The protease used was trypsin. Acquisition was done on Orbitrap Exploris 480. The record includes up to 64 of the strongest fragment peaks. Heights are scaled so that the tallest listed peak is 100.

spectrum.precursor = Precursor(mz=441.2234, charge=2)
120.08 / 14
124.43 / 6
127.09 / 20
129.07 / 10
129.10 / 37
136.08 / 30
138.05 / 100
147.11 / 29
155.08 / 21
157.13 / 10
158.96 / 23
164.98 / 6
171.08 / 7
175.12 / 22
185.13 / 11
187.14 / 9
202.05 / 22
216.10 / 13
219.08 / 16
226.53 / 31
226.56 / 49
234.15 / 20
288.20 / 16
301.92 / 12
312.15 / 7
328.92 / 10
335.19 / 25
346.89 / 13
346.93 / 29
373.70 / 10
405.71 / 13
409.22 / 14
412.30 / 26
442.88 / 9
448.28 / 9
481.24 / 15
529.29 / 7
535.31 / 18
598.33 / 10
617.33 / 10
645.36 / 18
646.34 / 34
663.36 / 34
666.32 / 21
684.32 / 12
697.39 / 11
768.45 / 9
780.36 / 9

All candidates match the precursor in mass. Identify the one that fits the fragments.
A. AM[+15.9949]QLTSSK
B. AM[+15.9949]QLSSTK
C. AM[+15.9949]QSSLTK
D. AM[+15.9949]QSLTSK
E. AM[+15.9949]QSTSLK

Answer: D

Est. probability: 0.99
Peak annotations: 129.10 y1-H2O, 147.11 y1, 155.08 b2-CH4SO, 219.08 b2, 234.15 y2, 335.19 y3, 405.71 y7(2+), 409.22 prec-CH4SO(2+), 448.28 y4, 535.31 y5, 645.36 y6-H2O, 646.34 y6-NH3, 663.36 y6